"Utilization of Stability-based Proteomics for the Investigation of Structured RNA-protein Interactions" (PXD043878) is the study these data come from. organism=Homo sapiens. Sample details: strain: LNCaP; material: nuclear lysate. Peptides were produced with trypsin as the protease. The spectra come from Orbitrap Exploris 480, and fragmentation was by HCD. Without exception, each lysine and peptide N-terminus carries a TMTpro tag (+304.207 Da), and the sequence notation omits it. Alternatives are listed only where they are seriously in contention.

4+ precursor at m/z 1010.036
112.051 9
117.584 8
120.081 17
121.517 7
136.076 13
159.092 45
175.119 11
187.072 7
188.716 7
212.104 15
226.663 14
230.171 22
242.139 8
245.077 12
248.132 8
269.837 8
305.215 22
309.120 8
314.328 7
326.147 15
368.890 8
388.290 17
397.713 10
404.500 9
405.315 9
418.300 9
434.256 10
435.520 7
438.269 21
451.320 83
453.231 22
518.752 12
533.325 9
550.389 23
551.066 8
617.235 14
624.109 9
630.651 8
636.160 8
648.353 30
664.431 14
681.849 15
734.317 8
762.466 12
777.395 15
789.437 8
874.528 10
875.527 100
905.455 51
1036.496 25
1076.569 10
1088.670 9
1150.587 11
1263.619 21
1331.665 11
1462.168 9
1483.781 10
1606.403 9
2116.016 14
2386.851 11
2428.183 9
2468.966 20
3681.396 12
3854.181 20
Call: EVDEQMLNVQNKNSSYFVEWIPNNVK, 0.90
Modifications: only the fixed ones; Calculated monoisotopic mass: 4036.1186 Da; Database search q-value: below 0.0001; Residues whose order the peaks leave open: L7-N8, V9-I21, P22-N23
Labelled peaks: 120.081 imm(F), 136.076 imm(Y), 159.092 imm(W), 212.104 internal PN, 245.077 internal DE, 305.215 whole tag, 326.147 internal PNN, 434.256 b1, 438.269 y5^2, 451.320 y1, 533.325 b2, 550.389 y2, 648.353 b3, 664.431 y3, 777.395 b4, 875.527 y5, 905.455 b5, 1036.496 b6, 1263.619 b8